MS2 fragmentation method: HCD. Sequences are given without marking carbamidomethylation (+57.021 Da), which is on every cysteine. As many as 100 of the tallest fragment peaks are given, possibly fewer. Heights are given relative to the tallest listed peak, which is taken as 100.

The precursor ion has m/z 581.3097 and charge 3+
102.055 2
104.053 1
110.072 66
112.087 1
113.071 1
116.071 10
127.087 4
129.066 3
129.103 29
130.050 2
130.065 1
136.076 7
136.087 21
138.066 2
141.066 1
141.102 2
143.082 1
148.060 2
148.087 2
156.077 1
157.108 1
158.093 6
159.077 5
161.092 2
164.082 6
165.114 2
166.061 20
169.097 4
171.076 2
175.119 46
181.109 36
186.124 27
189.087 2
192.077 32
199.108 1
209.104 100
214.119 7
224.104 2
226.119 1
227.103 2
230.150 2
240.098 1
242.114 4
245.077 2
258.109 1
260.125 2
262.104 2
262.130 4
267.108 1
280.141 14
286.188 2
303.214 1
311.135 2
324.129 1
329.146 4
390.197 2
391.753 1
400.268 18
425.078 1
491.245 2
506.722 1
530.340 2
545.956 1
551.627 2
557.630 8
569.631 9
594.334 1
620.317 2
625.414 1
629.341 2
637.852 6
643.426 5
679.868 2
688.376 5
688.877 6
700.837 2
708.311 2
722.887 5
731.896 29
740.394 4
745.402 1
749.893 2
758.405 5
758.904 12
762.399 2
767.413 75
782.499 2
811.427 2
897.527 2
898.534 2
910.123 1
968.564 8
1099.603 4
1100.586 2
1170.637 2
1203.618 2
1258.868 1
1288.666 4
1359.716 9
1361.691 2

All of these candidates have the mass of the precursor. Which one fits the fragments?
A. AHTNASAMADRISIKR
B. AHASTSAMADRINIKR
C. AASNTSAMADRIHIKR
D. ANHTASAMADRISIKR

Option: B; peptide: AHASTSAMADRINIKR.

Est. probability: 99%
Matched peaks:
- 104.053: immonium M
- 110.072: immonium H
- 112.087: immonium R-17
- 141.066: int(AS-18)
- 157.108: y(1)-18
- 158.093: y(1)-17
- 159.077: int(AS)
- 161.092: int(ST-28)
- 171.076: int(ST-18)
- 175.119: y(1)
- 181.109: a(2)
- 189.087: int(ST)
- 209.104: b(2)
- 242.114: int(AST-18)
- 260.125: int(AST)
- 262.130: b(3)-18
- 280.141: b(3)
- 286.188: y(2)-17
- 303.214: y(2)
- 391.753: y(6)-17^2
- 400.268: y(6)^2
- 530.340: y(4)
- 557.630: y(15)^3
- 594.334: y(10)^2
- 629.341: y(11)-17^2
- 637.852: y(11)^2
- 643.426: y(5)
- 679.868: y(12)-17^2
- 688.376: y(12)^2
- 688.877: y(12)^2 13C
- 722.887: y(13)-18^2
- 731.896: y(13)^2
- 758.405: y(14)-18^2
- 758.904: y(14)-17^2
- 767.413: y(14)^2
- 782.499: y(6)-17
- 897.527: y(7)-17
- 898.534: y(7)-17 13C
- 968.564: y(8)-17
- 1099.603: y(9)-17
- 1170.637: y(10)-17